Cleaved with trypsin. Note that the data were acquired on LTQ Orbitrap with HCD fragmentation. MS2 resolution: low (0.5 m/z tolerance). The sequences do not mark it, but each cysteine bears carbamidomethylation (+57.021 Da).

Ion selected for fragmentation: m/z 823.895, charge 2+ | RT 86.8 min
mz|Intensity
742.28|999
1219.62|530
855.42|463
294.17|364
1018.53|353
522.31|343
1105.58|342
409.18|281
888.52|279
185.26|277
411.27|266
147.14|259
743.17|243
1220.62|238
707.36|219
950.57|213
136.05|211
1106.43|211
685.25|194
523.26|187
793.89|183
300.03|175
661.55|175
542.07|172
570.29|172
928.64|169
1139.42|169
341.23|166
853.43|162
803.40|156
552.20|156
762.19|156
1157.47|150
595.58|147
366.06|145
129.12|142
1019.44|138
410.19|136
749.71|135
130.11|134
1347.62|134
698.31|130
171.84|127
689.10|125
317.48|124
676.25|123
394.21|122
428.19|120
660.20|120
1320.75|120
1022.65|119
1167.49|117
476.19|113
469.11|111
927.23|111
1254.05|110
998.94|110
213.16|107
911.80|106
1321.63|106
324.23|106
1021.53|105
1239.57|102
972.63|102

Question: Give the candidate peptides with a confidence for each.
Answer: {"GAGNQNSYIGYLDFK": "almost certain, 99%"}

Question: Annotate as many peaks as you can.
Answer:
m/z 742.28: y6
m/z 1219.62: y10
m/z 855.42: y7
m/z 294.17: y2
m/z 1018.53: y8
m/z 522.31: y4
m/z 1105.58: y9
m/z 409.18: y3
m/z 147.14: y1
m/z 743.17: y6 M+1
m/z 1220.62: y10 M+1
m/z 136.05: Imm-Y
m/z 1106.43: y9 M+1
m/z 685.25: y5
m/z 300.03: b4
m/z 542.07: b6
m/z 129.12: b2 or y1-18
m/z 1019.44: y8 M+1
m/z 1347.62: y11
m/z 428.19: b5

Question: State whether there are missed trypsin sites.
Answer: Zero.

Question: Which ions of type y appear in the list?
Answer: y1, y2, y3, y4, y5, y6, y7, y8, y9, y10 and y11.

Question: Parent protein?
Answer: Glycosyltransferase 8 domain-containing protein 1 (glt8d1, Q5U3H3), residues 207 to 221.